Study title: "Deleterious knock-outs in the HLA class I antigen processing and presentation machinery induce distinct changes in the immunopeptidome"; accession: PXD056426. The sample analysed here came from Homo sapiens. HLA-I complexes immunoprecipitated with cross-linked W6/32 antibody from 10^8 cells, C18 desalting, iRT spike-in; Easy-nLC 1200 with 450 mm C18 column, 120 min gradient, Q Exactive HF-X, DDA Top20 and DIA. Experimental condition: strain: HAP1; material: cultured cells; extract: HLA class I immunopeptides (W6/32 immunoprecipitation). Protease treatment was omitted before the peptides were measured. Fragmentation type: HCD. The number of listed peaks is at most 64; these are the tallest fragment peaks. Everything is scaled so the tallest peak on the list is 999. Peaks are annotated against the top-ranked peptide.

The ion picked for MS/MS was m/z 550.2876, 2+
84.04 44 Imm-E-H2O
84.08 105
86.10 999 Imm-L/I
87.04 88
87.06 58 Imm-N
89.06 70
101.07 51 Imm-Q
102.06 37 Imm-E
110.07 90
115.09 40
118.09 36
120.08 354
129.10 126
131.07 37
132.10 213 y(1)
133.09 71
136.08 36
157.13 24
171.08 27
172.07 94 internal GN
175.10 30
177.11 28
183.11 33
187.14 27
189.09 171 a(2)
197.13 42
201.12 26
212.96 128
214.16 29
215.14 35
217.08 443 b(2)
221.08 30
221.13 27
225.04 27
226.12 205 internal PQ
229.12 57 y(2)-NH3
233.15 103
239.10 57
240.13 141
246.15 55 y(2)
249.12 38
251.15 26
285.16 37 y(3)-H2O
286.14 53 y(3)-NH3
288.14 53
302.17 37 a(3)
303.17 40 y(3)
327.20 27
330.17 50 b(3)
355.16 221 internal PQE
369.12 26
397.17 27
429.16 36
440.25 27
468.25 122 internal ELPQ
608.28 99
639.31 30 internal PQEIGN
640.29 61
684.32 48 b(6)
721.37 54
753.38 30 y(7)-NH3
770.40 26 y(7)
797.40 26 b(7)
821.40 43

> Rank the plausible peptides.
1) SELPQEIGNL, probability 0.99

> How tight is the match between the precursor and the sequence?
Taking 550.2851 as the calculated m/z, the error equals +4.5 ppm.

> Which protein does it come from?
Leucine-rich repeat-containing protein 1 (LRRC1, Q9BTT6), residues 210 to 219.